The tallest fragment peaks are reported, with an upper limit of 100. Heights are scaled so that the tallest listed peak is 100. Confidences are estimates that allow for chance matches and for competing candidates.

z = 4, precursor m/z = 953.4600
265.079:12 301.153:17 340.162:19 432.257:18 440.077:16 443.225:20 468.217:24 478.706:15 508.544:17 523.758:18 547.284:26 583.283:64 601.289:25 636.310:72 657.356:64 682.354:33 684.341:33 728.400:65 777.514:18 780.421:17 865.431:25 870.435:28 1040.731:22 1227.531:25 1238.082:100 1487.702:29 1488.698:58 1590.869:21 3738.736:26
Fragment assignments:
  432.257 y4
  547.284 y5 +D
  684.341 y6 +H
  1487.702 y12
  1238.082 y20^2
  301.153 b4
  601.289 b7 +TQA
  583.283 b7-18
  682.354 b8-18
  340.162 int PNQ
  468.217 int PNQQ
  636.310 int PAPNQQ
  1488.698 y12 M+1
Proposed sequence: SAAATQAVPAPNQQPEVFC[Carbamidomethyl]NQIFINNEWHDAVSR via the M+1 peak
Posterior probability: 85%
Mods: carbamidomethylation on C19 | Formula: C166H249N49O53S | Theoretical neutral mass: 3808.8016 Da | Share of listed intensity explained: 56% | Bonds covered: 7 of 33

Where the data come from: This one is from Homo sapiens. Sample conditions: material: cultured cells; fraction: HILIC fraction 13. Fragmentation was carried out by HCD.